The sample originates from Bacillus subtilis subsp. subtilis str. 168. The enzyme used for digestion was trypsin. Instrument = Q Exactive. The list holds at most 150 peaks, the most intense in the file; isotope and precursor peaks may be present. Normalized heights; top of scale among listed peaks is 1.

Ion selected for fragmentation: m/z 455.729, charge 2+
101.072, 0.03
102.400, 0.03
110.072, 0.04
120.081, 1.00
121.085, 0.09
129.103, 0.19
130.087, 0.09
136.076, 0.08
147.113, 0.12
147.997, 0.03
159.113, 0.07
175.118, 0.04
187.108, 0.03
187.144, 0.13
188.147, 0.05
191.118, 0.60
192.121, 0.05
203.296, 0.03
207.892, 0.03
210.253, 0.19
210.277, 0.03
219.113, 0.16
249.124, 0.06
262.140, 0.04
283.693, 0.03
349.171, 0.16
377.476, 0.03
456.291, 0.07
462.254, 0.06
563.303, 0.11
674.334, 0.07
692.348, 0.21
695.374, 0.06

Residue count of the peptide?
The peptide is 8 residues long.

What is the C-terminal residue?
The residue is lysine (K).

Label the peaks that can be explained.
mz,ion
147.113,y1+ +K
262.140,y2+ +D
349.171,y3+ +S
462.254,y4+ +L
563.303,y5+ +T
692.348,y6+ +E
219.113,b2+ +AF
129.103,y1-H2O+
130.087,y1-NH3+
674.334,y6-H2O+
191.118,a2+
120.081,F immonium
121.085,F immonium M+1
192.121,a2+ M+1

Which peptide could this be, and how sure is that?
AFETLSDK
Est. probability: 99%
Competing matches: none in contention

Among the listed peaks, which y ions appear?
y1, y2, y3, y4, y5 and y6.

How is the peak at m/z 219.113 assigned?
The identity of the m/z 219.113 peak is b2+: the first 2 residues (AF), charge 1+.

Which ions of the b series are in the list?
b2.